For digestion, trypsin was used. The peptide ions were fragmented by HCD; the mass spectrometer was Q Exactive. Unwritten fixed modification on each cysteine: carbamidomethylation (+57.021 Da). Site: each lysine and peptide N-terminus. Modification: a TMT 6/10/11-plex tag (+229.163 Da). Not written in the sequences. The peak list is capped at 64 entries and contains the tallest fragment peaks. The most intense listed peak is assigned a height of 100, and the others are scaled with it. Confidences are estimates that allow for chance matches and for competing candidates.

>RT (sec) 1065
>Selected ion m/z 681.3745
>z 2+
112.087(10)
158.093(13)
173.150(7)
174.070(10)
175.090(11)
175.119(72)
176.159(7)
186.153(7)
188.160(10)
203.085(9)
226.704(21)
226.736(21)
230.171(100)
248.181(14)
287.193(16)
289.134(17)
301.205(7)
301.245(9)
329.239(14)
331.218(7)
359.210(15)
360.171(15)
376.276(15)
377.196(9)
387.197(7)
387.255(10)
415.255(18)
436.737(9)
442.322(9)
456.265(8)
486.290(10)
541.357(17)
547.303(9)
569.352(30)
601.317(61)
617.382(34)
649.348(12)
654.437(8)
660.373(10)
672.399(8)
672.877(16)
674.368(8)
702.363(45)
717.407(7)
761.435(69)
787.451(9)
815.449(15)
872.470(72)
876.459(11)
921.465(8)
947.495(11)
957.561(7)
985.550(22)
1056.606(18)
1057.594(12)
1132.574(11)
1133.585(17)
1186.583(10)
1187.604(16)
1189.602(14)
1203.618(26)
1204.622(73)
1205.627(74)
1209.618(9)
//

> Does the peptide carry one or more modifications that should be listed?
No, none to report.

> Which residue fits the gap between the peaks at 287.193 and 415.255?
It works out to 128.062, which fits glutamine (Q) (residue mass 128.059).

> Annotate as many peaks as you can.
175.119 = y1 +R, 377.196 = y3 +AM, 547.303 = y5 +GI, 761.435 = y7 +TI, 876.459 = y8 +D, 947.495 = y9 +A, 287.193 = b1 +G, 415.255 = b2 +Q, 486.290 = b3 +A, 601.317 = b4 +D, 702.363 = b5 +T, 815.449 = b6 +I, 872.470 = b7 +G, 985.550 = b8 +I, 1056.606 = b9 +A, 158.093 = y1-17, 289.134 = y2-17, 360.171 = y3-17, 387.255 = a2, 674.368 = a5, 787.451 = a6, 957.561 = a8, 175.090 = AM-28 internal, 203.085 = AM internal, 112.087 = Imm-R-17, 230.171 = cleaved tag, 1057.594 = b9 iso1

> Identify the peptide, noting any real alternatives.
GQADTIGIAMR
Certainty: good